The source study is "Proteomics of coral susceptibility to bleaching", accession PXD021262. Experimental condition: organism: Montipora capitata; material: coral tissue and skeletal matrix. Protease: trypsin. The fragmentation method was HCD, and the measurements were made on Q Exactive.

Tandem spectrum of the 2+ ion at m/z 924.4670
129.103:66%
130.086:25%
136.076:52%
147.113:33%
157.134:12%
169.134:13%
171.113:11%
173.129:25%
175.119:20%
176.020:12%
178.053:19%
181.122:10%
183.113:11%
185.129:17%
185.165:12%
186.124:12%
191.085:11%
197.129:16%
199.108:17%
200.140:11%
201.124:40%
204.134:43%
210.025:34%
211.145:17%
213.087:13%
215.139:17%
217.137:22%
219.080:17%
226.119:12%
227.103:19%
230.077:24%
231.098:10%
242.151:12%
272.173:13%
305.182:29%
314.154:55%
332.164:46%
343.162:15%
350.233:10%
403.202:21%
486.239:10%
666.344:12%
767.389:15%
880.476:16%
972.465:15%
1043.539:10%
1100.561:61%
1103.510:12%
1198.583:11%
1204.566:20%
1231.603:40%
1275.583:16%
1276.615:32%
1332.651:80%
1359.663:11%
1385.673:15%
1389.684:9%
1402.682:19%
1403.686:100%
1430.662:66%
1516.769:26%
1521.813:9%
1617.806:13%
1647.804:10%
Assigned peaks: 147.113 -> y(1), 204.134 -> y(2), 305.182 -> y(3), 666.344 -> y(6), 767.389 -> y(7), 880.476 -> y(8), 1043.539 -> y(9), 1100.561 -> y(10), 1231.603 -> y(11), 1332.651 -> y(12), 1403.686 -> y(13), 1516.769 -> y(14), 1647.804 -> y(15), 201.124 -> b(2), 332.164 -> b(3), 1430.662 -> b(13), 129.103 -> y(1)-18, 130.086 -> y(1)-17, 186.124 -> y(2)-18, 1385.673 -> y(13)-18, 183.113 -> b(2)-18, 314.154 -> b(3)-18, 173.129 -> a(2), 1402.682 -> a(13), 157.134 -> int. LA-28, 171.113 -> int. TP-28, 185.129 -> int. LA, 191.085 -> int. SM-28, 197.129 -> int. IT-18, 199.108 -> int. TP, 215.139 -> int. IT, 219.080 -> int. SM, 403.202 -> int. SMLA, 136.076 -> immonium Y
Best hit: ISMLATMGYITPEITGK + a sodium ion in place of a proton (+21.982 Da) (site open) - strong, 90%